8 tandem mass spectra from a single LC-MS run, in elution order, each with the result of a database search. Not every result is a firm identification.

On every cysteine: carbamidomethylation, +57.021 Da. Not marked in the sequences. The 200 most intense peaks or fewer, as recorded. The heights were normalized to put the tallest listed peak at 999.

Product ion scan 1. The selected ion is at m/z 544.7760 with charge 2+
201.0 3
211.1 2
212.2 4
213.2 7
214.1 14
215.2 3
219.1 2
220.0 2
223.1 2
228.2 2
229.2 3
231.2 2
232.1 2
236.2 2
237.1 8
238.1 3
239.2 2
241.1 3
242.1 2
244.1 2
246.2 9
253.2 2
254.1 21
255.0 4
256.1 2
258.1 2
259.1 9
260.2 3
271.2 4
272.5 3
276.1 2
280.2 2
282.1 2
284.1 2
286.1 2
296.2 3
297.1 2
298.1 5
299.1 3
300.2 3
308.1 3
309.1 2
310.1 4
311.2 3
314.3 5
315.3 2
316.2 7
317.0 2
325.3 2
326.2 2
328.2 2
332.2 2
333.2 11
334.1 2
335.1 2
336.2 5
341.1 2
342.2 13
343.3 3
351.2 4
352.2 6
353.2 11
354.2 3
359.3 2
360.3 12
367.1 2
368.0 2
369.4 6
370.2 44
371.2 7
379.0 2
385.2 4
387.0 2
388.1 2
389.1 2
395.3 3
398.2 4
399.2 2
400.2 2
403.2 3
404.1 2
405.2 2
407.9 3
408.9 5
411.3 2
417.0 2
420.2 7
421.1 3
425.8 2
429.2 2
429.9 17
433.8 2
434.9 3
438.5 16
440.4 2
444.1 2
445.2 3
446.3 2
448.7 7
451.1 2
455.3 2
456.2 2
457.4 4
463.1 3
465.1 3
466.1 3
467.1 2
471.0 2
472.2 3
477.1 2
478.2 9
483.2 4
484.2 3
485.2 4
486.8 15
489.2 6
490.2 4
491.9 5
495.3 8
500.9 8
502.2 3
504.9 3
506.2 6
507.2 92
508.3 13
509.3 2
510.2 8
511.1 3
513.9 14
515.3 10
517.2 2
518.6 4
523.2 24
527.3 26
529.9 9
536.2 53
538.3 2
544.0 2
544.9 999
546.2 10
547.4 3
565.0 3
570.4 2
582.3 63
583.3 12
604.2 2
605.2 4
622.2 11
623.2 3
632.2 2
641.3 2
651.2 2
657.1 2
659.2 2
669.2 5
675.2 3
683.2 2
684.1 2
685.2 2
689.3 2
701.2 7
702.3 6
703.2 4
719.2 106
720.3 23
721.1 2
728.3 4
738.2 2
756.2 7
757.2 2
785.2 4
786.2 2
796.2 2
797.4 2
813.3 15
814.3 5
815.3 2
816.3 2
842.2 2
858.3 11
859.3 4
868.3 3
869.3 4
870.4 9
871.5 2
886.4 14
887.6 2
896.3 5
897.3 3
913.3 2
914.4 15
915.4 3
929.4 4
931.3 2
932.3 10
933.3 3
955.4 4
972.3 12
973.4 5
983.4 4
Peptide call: VNRPDSSGTR (99%)
Annotation:
  214.1 b2
  254.1 y5(2+)
  259.1 y2-17
  276.1 y2
  333.2 y3
  342.2 a3
  352.2 b3-18
  353.2 b3-17
  354.2 b3-17 13C
  360.3 y7(2+)
  370.2 b3
  371.2 b3 13C
  403.2 y4-17
  420.2 y4
  489.2 y5-18
  507.2 y5
  508.3 y5 13C
  536.2 precursor-18(2+)
  582.3 b5
  583.3 b5 13C
  622.2 y6
  623.2 y6 13C
  701.2 y7-18
  719.2 y7
  720.3 y7 13C
  813.3 b8
  814.3 b8 13C
  858.3 y8-17
  859.3 y8-17 13C
  886.4 a9
  896.3 b9-18
  897.3 b9-18 13C
  914.4 b9
  915.4 b9 13C

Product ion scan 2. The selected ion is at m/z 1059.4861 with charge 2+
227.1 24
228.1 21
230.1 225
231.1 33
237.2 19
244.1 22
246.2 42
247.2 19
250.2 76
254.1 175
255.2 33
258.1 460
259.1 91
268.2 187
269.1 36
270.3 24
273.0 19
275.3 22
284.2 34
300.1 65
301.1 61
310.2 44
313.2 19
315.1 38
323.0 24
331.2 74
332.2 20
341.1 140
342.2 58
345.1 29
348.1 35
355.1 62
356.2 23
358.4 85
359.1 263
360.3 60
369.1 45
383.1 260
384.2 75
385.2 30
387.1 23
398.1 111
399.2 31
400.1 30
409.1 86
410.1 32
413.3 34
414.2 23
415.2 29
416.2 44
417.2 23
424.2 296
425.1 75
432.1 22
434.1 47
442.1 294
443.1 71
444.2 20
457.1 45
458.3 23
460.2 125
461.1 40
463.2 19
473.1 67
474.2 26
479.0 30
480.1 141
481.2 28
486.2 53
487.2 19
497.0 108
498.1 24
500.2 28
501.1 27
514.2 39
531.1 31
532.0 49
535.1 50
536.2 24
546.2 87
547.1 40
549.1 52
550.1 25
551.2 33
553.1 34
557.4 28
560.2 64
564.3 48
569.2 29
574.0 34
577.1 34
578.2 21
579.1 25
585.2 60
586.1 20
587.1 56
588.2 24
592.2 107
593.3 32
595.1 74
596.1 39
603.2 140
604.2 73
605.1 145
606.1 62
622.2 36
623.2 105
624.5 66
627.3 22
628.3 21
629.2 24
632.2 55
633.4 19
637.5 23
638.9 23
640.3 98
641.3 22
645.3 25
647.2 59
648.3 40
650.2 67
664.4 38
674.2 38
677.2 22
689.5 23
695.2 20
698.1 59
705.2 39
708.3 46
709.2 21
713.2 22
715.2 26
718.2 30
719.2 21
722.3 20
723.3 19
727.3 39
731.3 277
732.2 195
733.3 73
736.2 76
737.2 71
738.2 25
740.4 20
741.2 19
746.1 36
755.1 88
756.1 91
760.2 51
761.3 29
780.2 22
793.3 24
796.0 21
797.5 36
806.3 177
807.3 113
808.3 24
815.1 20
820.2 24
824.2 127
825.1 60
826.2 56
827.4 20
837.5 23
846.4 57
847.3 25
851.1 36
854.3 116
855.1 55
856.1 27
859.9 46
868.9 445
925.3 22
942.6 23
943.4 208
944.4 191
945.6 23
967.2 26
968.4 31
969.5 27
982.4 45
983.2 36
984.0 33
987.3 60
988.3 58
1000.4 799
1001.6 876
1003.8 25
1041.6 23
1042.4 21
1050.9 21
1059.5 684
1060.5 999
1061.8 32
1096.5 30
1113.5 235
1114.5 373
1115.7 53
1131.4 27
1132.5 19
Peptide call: VD[-18.0106]GEPCTTYIGPDGAGHYVK (75%) or VDGE[-18.0106]PCTTYIGPDGAGHYVK (10%)
Same sequence; the site is what is uncertain.
Annotation for the leading candidate:
  254.1 b3
  383.1 b4
  384.2 b4 13C
  409.1 y3
  410.1 y3 13C
  480.1 b5
  481.2 b5 13C
  546.2 y4
  547.1 y4 13C
  603.2 y5
  604.2 y5 13C
  622.2 b6-18
  640.3 b6
  641.3 b6 13C
  674.2 y6
  731.3 y7
  824.2 b8-18
  825.1 b8-18 13C
  846.4 y8
  847.3 y8 13C
  868.9 y16(2+)
  943.4 y9
  987.3 b9-18
  1000.4 y10
  1113.5 y11

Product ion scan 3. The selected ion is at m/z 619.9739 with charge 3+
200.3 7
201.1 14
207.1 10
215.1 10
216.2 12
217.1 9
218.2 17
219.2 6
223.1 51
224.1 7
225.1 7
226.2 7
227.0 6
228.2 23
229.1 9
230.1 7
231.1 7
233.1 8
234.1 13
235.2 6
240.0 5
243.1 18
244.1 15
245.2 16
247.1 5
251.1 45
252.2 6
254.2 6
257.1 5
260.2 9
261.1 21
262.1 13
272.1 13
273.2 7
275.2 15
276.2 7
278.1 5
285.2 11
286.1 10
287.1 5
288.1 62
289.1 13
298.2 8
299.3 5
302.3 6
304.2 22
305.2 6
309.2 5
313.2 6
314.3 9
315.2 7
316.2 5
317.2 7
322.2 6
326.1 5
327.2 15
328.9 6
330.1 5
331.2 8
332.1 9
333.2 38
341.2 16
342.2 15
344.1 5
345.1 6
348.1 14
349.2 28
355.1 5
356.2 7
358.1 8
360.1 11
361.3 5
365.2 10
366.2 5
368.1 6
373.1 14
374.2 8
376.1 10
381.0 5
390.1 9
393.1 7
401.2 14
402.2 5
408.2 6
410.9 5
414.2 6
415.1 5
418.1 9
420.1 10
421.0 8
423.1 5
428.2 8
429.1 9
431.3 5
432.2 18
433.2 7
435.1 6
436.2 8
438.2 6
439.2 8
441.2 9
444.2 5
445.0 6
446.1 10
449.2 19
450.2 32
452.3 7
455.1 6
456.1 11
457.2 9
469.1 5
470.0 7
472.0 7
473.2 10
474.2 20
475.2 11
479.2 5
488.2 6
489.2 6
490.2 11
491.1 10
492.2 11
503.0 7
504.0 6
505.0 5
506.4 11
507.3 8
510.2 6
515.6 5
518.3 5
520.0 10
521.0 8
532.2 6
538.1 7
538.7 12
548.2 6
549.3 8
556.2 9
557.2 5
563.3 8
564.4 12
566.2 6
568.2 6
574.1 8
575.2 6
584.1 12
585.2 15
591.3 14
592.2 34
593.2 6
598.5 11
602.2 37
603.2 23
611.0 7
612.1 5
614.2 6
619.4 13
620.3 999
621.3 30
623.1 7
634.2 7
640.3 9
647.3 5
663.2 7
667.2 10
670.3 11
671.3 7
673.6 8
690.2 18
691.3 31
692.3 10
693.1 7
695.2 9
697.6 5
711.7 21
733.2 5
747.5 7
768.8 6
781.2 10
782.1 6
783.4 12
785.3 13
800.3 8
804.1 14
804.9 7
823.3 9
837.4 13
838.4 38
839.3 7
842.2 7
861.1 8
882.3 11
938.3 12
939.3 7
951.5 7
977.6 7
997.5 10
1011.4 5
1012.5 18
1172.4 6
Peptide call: HLAFGSGIHN[+0.9840]CVGAAFAK (99%)
Annotation:
  218.2 y2
  223.1 a2
  251.1 b2
  304.2 b3-18
  322.2 b3
  365.2 y3
  436.2 y4
  518.3 b10(2+)
  564.4 y6
  670.3 b7
  711.7 b14(2+)
  747.5 b15(2+)
  783.4 b8
  823.3 y8
  861.1 y17(2+)

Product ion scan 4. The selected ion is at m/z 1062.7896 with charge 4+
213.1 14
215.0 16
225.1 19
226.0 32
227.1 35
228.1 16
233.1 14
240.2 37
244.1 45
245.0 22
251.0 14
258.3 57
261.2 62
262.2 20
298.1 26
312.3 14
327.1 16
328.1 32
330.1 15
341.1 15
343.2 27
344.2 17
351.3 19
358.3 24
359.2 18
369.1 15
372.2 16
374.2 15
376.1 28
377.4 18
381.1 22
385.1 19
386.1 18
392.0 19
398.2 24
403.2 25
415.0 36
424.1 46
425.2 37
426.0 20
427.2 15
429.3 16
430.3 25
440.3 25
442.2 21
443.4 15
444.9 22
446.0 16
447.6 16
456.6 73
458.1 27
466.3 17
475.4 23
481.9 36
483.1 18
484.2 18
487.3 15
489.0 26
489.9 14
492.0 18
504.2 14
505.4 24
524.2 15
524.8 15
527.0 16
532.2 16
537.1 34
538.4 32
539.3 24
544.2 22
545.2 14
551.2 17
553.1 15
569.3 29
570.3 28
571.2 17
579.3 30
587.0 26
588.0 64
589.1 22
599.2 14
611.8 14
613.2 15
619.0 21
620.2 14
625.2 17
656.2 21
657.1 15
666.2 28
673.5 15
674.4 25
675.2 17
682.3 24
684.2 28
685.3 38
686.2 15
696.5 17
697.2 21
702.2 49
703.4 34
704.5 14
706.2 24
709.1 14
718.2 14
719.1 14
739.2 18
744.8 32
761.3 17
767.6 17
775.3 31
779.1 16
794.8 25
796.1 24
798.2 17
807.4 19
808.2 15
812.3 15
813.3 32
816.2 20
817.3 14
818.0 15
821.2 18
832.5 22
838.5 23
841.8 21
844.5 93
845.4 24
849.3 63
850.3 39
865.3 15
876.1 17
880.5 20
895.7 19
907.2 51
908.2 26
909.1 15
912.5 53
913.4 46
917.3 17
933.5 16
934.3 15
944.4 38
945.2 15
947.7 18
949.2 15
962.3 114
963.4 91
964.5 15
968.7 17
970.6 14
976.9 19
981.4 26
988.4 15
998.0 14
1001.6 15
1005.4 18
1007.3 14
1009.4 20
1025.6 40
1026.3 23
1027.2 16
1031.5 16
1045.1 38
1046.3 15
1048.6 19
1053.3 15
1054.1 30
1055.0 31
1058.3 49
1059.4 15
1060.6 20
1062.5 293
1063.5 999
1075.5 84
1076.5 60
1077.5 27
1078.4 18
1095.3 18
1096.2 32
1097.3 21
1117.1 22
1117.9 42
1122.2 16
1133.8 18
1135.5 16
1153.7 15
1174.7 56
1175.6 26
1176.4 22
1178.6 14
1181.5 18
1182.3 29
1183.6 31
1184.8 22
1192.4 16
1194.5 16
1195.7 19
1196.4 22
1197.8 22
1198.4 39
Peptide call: KETVEDFLLVDQNGEPAESGHSLKPSAETLLHTHLYNK at M+1 (90%) or KETVEDFLLVDQN[+0.9840]GEPAESGHSLKPSAETLLHTHLYNK (5%)
Deamidation and a 13C precursor both add about 1 Da.
Annotation for the leading candidate:
  258.3 b2
  261.2 y2
  424.1 y3
  458.1 b4
  481.9 b8(2+)
  537.1 y4
  588.0 b10(2+)
  674.4 y5
  702.2 b6
  775.3 y6
  844.5 y23(3+)
  849.3 b7
  850.3 b7 13C
  912.5 y7
  962.3 b8
  1025.6 y8
  1045.1 y18(2+)
  1075.5 b9
  1076.5 b9 13C
  1174.7 b10
  1175.6 b10 13C

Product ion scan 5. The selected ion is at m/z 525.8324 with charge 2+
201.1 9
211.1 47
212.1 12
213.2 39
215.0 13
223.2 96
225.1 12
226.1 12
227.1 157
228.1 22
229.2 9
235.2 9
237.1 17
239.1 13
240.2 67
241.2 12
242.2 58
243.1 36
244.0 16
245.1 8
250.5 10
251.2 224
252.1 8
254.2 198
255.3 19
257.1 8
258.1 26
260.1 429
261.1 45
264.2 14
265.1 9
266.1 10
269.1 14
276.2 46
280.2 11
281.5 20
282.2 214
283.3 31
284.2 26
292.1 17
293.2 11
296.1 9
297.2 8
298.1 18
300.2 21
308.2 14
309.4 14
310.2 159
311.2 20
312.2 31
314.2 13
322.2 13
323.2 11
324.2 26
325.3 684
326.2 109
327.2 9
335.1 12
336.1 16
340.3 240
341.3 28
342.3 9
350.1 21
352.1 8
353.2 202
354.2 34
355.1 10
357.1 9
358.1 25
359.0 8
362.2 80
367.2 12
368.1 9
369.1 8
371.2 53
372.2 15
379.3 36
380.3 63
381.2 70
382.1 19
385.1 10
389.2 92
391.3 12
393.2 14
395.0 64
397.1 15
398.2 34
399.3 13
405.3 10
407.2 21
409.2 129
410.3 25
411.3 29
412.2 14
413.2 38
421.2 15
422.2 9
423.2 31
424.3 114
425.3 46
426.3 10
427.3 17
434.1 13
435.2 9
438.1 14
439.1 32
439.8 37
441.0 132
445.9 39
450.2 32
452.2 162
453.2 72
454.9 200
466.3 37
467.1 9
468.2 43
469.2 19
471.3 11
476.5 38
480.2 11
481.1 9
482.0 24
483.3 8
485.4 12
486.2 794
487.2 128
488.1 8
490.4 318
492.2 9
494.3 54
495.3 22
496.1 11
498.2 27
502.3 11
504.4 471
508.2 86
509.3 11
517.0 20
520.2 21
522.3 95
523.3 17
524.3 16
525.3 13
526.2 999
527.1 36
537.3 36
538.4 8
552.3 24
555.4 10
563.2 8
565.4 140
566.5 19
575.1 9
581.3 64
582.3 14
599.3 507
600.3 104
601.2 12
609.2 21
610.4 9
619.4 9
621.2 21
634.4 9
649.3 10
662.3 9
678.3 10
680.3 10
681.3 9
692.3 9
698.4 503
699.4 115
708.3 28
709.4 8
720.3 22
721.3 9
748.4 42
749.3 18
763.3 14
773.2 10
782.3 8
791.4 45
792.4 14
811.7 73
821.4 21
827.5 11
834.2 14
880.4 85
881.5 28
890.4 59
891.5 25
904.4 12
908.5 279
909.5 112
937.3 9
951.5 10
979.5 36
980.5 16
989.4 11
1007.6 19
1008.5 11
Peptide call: AVS[-18.0106]LVLPELK (85%)
Annotation:
  240.2 b3
  260.1 y2
  353.2 b4
  354.2 b4 13C
  371.2 y3-18
  372.2 y3-18 13C
  389.2 y3
  424.3 a5
  441.0 y8(2+)
  452.2 b5
  468.2 y4-18
  486.2 y4
  487.2 y4 13C
  490.4 y9(2+)
  565.4 b6
  566.5 b6 13C
  581.3 y5-18
  582.3 y5-18 13C
  599.3 y5
  600.3 y5 13C
  698.4 y6
  699.4 y6 13C
  791.4 b8
  792.4 b8 13C
  880.4 y8
  881.5 y8 13C
  979.5 y9
  980.5 y9 13C

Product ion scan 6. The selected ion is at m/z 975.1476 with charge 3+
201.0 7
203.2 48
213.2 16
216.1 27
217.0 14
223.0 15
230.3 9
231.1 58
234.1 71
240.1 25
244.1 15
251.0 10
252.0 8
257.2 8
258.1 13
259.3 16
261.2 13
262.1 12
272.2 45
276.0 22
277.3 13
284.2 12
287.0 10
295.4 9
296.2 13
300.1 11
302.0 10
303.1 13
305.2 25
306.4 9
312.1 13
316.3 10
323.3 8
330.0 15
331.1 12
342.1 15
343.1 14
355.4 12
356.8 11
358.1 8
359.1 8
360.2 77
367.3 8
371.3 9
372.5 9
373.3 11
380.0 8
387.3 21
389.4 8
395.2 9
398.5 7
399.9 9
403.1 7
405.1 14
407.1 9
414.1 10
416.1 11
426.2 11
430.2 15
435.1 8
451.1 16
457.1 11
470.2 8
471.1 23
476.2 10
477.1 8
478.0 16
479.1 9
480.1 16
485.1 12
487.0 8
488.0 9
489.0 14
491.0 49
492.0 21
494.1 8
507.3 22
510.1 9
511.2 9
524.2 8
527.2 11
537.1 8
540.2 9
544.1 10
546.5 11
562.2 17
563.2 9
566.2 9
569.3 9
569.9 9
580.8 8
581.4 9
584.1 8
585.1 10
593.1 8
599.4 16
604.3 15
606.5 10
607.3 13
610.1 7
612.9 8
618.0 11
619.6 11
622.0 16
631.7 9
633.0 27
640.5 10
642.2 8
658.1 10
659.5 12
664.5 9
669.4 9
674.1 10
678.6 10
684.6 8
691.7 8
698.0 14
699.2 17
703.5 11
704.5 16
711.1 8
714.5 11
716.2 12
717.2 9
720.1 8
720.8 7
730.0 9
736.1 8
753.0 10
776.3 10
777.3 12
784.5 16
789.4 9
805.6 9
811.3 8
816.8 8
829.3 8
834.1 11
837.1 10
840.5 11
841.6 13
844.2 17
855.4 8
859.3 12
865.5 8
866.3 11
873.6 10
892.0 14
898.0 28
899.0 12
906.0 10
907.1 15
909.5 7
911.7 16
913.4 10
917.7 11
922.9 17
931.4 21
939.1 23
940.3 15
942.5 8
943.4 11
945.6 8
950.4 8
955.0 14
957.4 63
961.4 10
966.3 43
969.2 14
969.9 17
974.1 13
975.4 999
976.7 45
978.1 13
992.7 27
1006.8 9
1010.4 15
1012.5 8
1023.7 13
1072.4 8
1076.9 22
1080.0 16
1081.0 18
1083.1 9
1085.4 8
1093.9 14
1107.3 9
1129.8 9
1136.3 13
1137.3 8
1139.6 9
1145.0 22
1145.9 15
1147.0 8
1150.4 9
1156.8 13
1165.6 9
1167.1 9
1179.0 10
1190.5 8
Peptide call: TEEFQKNDLHLLESDRTLFDWASK at M+1 (90%) or TEEFQKN[+0.9840]DLHLLESDRTLFDWASK (5%)
Deamidation and a 13C precursor both add about 1 Da.
Annotation for the leading candidate:
  203.2 a2
  231.1 b2
  234.1 y2
  305.2 y3
  360.2 b3
  507.3 b4
  966.3 y16(2+)
  1023.7 y17(2+)

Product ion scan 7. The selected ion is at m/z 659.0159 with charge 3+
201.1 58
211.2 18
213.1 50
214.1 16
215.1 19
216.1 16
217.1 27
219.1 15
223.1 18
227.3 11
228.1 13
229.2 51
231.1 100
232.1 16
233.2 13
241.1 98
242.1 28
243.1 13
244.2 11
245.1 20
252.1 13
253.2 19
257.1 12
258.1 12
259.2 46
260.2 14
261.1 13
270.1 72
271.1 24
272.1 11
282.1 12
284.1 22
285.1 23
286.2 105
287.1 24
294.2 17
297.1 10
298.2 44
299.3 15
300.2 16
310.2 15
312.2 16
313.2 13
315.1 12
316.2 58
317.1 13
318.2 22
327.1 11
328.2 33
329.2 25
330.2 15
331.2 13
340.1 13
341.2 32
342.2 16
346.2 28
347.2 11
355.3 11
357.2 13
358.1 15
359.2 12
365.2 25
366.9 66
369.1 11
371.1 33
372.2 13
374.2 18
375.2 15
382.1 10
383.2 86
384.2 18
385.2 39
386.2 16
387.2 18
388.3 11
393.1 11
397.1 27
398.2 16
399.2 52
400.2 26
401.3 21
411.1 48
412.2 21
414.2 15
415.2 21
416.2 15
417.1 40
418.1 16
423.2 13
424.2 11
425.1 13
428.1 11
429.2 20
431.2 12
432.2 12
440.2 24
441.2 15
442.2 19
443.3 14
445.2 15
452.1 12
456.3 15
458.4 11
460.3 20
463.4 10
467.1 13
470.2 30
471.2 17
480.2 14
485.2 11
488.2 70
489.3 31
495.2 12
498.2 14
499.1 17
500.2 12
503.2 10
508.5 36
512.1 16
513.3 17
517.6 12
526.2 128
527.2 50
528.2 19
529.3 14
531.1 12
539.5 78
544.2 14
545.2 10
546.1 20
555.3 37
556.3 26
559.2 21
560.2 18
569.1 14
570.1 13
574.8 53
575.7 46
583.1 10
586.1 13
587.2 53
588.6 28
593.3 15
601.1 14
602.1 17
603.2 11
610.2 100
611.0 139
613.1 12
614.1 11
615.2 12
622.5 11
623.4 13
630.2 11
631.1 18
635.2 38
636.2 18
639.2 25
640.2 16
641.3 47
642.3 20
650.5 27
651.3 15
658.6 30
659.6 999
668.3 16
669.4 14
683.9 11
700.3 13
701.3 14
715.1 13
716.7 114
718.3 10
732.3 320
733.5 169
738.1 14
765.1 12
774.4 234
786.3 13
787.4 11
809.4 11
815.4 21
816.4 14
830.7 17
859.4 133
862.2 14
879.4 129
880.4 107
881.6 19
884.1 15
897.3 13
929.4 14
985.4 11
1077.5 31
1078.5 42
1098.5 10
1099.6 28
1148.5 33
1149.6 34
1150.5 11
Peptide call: EEGLDIVAAK[+70.0419]FPFAANGR (80%)
Annotation:
  231.1 a2
  241.1 b2-18
  259.2 b2
  316.2 b3
  328.2 y3-18
  346.2 y3
  366.9 y7(2+)
  399.2 y4-18
  411.1 b4-18
  417.1 y4
  429.2 b4
  470.2 y5-18
  488.2 y5
  526.2 b5-18
  527.2 b5-18 13C
  539.5 y9(2+)
  544.2 b5
  574.8 y10(2+)
  610.2 y11(2+)
  635.2 y6
  636.2 y6 13C
  716.7 y13(2+)
  732.3 y7
  774.4 y14(2+)
  859.4 y16(2+)
  879.4 y8
  1077.5 y9
  1148.5 y10

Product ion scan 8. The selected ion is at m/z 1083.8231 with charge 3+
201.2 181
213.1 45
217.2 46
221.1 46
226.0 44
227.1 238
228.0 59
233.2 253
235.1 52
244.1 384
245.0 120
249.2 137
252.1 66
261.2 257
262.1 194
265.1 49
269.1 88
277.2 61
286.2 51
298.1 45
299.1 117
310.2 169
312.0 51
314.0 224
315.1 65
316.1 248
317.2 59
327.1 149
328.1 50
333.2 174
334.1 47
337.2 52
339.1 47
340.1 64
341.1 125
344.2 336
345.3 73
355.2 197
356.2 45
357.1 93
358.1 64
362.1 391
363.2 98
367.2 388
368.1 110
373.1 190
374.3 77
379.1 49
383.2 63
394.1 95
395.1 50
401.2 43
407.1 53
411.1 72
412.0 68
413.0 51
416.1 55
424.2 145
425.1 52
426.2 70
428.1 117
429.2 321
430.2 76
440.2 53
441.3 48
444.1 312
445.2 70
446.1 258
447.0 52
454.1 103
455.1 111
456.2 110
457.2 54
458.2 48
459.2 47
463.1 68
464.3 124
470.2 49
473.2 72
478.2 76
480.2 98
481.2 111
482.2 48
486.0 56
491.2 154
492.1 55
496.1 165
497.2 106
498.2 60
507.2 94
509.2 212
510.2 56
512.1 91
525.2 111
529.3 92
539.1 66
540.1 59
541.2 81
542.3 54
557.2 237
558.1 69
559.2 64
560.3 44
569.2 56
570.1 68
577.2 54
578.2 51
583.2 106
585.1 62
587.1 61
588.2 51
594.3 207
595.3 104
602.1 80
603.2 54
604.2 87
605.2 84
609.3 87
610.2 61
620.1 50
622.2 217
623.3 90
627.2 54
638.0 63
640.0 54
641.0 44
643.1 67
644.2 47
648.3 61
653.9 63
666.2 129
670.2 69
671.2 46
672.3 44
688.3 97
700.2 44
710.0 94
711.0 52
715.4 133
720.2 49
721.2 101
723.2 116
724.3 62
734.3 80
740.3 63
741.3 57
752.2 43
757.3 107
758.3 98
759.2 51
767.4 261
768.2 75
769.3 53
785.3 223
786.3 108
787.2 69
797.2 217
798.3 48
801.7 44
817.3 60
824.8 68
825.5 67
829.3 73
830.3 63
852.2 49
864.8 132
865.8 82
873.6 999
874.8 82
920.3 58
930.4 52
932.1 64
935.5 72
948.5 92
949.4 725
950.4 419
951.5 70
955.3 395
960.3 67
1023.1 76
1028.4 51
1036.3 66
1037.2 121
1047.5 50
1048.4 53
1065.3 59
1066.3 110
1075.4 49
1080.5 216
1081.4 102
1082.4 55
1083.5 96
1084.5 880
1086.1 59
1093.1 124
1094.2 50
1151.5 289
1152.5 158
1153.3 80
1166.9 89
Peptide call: IAEDQPYTFLYYPN[+0.9840]NHMAMPENLEGYK (65%) or IAEDQPYTFLYYPNN[+0.9840]HMAMPENLEGYK (25%)
Same sequence; the site is what is uncertain.
Annotation for the leading candidate:
  310.2 y2
  314.0 b3
  362.1 y6(2+)
  367.2 y3
  368.1 y3 13C
  429.2 b4
  430.2 b4 13C
  496.1 y4
  557.2 b5
  558.1 b5 13C
  609.3 y5
  723.2 y6
  724.3 y6 13C
  767.4 y13(2+)
  817.3 b7
  873.6 y15(2+)
  949.4 y8
  950.4 y8 13C
  955.3 y16(2+)
  1080.5 y9
  1081.4 y9 13C
  1093.1 y18(2+)
  1151.5 y10
  1152.5 y10 13C

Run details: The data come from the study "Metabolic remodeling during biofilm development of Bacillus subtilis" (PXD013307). The sample was prepared from Bacillus subtilis subsp. subtilis NCIB 3610 = ATCC 6051 = DSM 10. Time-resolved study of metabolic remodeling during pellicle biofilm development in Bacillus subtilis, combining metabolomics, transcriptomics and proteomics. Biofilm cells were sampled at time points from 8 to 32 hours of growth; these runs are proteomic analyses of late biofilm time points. The sample: strain: NCIB 3610; material: pellicle biofilm cells; time: 28 h. Cleavage enzyme: trypsin. MS2 fragmentation method: HCD. Fragment masses are of low resolution, good to about 0.5 m/z.